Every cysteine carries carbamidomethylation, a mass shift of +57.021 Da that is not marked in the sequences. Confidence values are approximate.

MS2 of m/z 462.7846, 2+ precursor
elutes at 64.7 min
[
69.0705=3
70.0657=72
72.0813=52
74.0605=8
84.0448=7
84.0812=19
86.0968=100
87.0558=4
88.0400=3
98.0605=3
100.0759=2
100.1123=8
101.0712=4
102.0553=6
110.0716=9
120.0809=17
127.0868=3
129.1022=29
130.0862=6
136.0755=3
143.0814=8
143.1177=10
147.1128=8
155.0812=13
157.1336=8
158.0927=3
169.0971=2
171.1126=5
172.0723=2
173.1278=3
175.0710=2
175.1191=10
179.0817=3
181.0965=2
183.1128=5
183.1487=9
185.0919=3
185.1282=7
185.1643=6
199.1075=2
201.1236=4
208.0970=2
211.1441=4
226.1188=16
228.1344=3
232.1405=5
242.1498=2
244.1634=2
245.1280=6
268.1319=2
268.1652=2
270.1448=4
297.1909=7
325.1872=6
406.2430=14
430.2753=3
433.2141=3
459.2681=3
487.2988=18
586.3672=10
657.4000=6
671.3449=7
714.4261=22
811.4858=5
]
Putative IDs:
1) LPGAVGALAR: 99%
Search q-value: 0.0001 | Precursor neutral mass: 923.555 Da | Order not shown by the fragments: A7-A9
Peak assignments: 175.1191: y1, 430.2753: y4, 487.2988: y5, 586.3672: y6, 657.4000: y7, 714.4261: y8, 811.4858: y9, 406.2430: y9²⁺, 211.1441: b2, 268.1652: b3, 158.0927: y1-NH3, 183.1487: a2, 127.0868: int. PG-CO, 143.1177: int. AV-CO, 155.0812: int. PG, 157.1336: int. AL-CO, 171.1126: int. AV, 185.1282: int. AL, 226.1188: int. PGA, 228.1344: int. GAV, 242.1498: int. GAL, 325.1872: int. PGAV, 70.0657: imm P, 72.0813: imm V, 86.0968: imm L/I

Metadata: Species of origin: Taeniopygia guttata. Experimental condition: run type: fraction series; extract: RIPA buffer protein extract, SDS-PAGE in-gel tryptic digest. Proteins were proteolysed with trypsin. The measurements used Q Exactive as the mass spectrometer and HCD for fragmentation.